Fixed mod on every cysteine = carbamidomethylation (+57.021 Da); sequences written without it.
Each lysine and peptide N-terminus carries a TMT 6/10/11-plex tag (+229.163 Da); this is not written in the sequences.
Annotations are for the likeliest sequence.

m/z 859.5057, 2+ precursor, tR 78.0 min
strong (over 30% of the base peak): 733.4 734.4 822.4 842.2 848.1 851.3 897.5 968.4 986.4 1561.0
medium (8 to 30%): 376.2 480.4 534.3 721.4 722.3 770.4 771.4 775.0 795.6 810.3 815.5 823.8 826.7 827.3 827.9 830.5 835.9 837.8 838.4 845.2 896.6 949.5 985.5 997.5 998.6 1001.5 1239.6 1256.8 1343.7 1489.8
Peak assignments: 376.2 (y1), 480.4 (b2), 721.4 (b4), 733.4 (y4), 822.4 (b5), 851.3 (precursor-NH3++), 896.6 (y5), 985.5 (b6), 997.5 (y6)
Candidate peptides:
- SYLQTYPFIK	99%
Mods: only the fixed ones
Precursor error: +6.5 ppm
From protein: NH(3)-dependent NAD(+) synthetase (nadE, Q8XDZ9)
Position in protein: 32-41
Stretches of unproven order: S1-Y2, L3-Q4, P7-I9

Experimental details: Sampled organism(s): Escherichia coli. Recorded for this sample: strain: DH5-alpha; material: cell lysate digest; medium: LB broth. enzyme=trypsin. The mass spectrometer used was Orbitrap Fusion, with CID as the fragmentation method. The fragment scans are low resolution (about ±0.5 m/z).